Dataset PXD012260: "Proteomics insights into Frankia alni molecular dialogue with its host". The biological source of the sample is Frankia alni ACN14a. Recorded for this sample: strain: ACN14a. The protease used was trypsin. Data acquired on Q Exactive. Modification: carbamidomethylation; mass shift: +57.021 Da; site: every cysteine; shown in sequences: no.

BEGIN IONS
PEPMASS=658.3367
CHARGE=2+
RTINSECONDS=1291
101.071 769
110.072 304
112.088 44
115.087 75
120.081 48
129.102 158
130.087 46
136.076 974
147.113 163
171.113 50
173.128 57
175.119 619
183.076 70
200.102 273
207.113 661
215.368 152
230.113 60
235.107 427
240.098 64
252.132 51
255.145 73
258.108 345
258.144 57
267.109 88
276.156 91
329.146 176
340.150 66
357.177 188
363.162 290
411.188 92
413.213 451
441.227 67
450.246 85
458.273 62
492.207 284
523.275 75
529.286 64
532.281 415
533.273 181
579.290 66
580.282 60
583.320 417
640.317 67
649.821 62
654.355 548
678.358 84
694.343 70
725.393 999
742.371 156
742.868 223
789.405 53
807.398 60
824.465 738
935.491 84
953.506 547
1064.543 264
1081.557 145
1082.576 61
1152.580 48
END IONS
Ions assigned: y1 +K = 147.113, y2 +E = 276.156, y3 +H = 413.213, y5 +GL = 583.320, y6 +A = 654.355, y7 +A = 725.393, y8 +V = 824.465, y9 +E = 953.506, y10 +Q = 1081.557, b2 +YA = 235.107, b3 +Q = 363.162, b4 +E = 492.207, y1-H2O = 129.102, y1-NH3 = 130.087, y2-H2O = 258.144, y9-H2O = 935.491, y10-NH3 = 1064.543, y10-H2O^2+ = 532.281, a2 = 207.113, precursor-NH3^2+ = 649.821, internal VA = 171.113, internal AQ = 200.102, internal QE-CO = 230.113, internal QE-H2O = 240.098, internal QE = 258.108, internal HE = 267.109, internal AQE = 329.146, internal QEV = 357.177, Imm-Q = 101.071, Imm-H = 110.072, Imm-Y = 136.076
Likeliest peptide: YAQEVAAGLHEK, probability 99%
Matched intensity: 78%
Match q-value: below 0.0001
From protein: site-specific DNA-methyltransferase (adenine-specific) (FRAAL0249, Q0RU18)
Residues: 1404-1415
Residues whose order the peaks leave open: Y1-A2, G8-L9